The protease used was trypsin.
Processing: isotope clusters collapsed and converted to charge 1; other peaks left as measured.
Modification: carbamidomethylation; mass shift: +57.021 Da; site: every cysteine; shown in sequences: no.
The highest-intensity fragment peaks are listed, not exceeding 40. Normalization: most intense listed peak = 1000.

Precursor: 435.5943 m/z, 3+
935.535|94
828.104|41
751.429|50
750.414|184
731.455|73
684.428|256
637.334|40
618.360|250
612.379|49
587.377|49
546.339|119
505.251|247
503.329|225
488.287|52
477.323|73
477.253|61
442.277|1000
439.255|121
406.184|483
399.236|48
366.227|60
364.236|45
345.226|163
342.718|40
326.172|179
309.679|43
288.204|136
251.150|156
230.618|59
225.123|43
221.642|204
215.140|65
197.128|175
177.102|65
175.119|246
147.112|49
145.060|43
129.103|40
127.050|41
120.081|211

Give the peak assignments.
y4 = 442.277, y1 = 175.119, y4++ = 221.642, b7 = 750.414, y3 = 345.226, b2 = 251.150, b5-H2O = 546.339, b4 = 477.323, y6 = 612.379, b3 = 364.236

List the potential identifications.
HLLLSEGLPAVR
How sure: 0.99
Close rivals: none in contention